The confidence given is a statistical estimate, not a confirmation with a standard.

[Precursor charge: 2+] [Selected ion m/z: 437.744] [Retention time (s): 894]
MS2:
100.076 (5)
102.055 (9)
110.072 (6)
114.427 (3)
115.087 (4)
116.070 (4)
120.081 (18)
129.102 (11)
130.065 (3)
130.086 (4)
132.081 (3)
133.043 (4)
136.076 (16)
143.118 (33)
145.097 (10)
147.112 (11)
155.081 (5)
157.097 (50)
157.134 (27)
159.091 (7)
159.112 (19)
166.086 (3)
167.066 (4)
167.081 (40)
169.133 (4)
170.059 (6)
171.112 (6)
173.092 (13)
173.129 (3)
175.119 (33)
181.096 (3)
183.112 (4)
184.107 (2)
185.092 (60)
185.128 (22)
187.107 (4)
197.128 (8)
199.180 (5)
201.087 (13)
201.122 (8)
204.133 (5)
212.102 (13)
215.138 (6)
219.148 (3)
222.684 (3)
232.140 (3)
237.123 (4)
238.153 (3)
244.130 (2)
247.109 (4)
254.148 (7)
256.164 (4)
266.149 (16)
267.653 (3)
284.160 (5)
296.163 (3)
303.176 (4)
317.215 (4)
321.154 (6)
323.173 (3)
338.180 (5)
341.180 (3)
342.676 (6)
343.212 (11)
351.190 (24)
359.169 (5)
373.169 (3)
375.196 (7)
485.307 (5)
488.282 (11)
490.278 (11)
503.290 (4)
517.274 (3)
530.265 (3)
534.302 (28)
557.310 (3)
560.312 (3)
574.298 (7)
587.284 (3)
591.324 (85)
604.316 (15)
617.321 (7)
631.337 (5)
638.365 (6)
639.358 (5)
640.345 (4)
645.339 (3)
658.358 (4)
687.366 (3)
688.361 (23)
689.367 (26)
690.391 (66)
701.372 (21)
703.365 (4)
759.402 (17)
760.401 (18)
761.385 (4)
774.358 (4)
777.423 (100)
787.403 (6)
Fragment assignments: 175.119 y1; 338.180 y2; 534.302 y4; 267.653 y4++; 591.324 y5; 296.163 y5++; 690.391 y6; 777.423 y7; 185.092 b2; 284.160 b3; 341.180 b4; 321.154 y2-NH3; 517.274 y4-NH3; 574.298 y5-NH3; 760.401 y7-NH3; 167.081 b2-H2O; 266.149 b3-H2O; 323.173 b4-H2O; 157.097 a2; 256.164 a3; 155.081 int(GP); 159.112 int(SV-CO); 169.133 int(PV-CO); 187.107 int(SV); 197.128 int(PV); 244.130 int(SVG); 254.148 int(VGP); 136.076 imm Y
Putative peptide: PSVGPVYR
Certainty: 99%
Other possibilities: nothing close
Modifications: none; Elemental formula: C40H63N11O11; Explained intensity: 52%; Bonds covered: 6 of 7; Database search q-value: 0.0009; Observed mass: 873.473 Da

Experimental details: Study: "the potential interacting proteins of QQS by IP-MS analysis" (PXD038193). The sample was sourced from Arabidopsis thaliana. The sample: material: anthers; time: flower stage 12-15; genotype: QQS overexpression (35S:QQS-GFP); extract: anti-GFP immunoprecipitation. Enzyme: trypsin. Tandem mass spectra were obtained on LTQ by means of HCD fragmentation.